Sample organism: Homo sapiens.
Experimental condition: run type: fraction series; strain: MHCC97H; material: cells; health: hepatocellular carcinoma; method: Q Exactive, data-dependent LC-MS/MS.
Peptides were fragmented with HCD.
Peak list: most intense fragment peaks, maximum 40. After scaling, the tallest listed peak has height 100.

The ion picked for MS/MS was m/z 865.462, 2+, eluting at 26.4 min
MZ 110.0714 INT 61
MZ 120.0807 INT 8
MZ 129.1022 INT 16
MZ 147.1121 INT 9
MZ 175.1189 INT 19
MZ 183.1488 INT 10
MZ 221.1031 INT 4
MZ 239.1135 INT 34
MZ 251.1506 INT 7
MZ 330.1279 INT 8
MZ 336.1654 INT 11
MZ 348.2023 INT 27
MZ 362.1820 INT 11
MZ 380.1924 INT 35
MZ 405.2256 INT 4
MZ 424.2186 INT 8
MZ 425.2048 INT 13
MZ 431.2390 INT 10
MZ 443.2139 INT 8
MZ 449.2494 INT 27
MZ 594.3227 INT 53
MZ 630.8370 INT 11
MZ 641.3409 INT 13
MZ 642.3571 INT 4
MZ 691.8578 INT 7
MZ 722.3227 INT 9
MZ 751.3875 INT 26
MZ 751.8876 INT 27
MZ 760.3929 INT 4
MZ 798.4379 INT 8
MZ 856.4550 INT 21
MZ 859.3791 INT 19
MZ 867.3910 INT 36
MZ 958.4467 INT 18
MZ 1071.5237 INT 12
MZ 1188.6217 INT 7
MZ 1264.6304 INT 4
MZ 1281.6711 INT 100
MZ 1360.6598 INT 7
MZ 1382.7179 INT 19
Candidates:
1. PLHTPIIVHC[+57.0215]SSGVGR (0.99)
PTMs: carbamidomethylation on C10 | Molecular formula: C75H124N24O21S | Explained intensity: 66% | Source protein: Tyrosine-protein phosphatase non-receptor type 23 (PTPN23, Q9H3S7) | Observed mass: 1728.909 Da
Peak identities: immonium H (110.0714), y1 (175.1189), a2 (183.1488), internal HT-H2O (221.1031), internal HT (239.1135), internal LH (251.1506), internal HTP (336.1654), b3 (348.2023), b4-H2O (431.2390), b4 (449.2494), y12^2 (641.3409), y13^2 (691.8578), y7 (722.3227), y14-H2O^2 (751.3875), y14-NH3^2 (751.8876), y14^2 (760.3929), p-H2O^2 (856.4550), y8 (859.3791), y9 (958.4467), y10 (1071.5237), y12-NH3 (1264.6304), y12 (1281.6711), y13 (1382.7179)